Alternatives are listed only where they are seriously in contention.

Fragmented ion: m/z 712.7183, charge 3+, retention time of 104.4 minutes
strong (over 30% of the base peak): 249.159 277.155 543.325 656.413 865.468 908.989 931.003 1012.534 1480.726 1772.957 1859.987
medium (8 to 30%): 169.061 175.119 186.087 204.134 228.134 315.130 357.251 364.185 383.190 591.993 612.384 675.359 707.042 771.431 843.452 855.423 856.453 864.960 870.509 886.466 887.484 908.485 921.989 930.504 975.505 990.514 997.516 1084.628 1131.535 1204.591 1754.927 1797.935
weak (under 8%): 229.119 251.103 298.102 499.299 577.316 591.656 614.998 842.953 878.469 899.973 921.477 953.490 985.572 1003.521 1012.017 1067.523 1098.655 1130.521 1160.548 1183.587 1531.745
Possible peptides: unidentified

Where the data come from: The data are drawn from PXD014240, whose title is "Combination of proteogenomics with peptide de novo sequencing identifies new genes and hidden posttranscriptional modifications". Sample organism: Sordaria macrospora. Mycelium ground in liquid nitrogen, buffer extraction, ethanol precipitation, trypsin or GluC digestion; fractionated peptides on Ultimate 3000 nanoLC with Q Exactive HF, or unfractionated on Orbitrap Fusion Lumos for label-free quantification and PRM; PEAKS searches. Recorded for this sample: strain: R19027 (wild type); genotype: wild type; genome: PRJNA391581; material: mycelium; time: 7 days; medium: BMM liquid medium; method: trypsin digestion, pH 8. Digestion protease: trypsin.